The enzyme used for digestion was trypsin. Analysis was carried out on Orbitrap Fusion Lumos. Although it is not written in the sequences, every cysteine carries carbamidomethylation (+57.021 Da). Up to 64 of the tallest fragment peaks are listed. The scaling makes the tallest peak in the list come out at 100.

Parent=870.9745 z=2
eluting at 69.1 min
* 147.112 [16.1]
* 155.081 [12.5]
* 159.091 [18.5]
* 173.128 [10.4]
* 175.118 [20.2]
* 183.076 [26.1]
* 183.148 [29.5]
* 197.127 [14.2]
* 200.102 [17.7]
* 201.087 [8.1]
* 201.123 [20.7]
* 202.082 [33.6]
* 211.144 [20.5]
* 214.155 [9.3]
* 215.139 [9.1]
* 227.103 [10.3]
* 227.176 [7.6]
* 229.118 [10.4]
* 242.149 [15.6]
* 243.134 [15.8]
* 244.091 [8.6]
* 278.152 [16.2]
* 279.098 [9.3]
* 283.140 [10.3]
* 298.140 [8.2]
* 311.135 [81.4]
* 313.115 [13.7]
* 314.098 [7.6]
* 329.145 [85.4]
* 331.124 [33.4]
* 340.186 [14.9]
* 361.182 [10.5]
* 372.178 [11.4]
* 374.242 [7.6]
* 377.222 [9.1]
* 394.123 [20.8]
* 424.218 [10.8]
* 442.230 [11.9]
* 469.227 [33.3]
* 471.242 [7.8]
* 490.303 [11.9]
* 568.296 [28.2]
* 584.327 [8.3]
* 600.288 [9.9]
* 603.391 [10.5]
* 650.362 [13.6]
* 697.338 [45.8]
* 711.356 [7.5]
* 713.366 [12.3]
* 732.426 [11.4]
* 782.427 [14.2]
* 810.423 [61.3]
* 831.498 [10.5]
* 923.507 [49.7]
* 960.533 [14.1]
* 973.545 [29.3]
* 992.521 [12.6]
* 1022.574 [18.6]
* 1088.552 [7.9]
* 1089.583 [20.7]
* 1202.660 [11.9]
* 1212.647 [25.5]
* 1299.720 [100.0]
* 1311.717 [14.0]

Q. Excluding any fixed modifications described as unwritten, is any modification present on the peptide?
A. No.

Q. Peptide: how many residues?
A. Peptide length = 15 residues.

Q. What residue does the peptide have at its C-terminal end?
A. The residue is lysine (K).

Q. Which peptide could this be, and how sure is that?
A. EAQLPLEEVELLVMK (confident, 99%)

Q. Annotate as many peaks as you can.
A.
- y11+, 1299.720
- b3+, 329.145
- b3-H2O+, 311.135
- int PLEEVE, 697.338
- int PLEE, 469.227
- int PLEEV, 568.296
- b2-H2O+, 183.076
- y9+, 1089.583
- y2+, 278.152
- y1+, 147.112
- int PLE, 340.186
- y8+, 960.533
- y11++, 650.362
- b4+, 442.230
- y4+, 490.303
- y10+, 1202.660
- y6+, 732.426
- int LEE, 372.178
- b4-H2O+, 424.218
- y5+, 603.391
- y7+, 831.498
- y3+, 377.222
- b2+, 201.087
- int LEEV, 471.242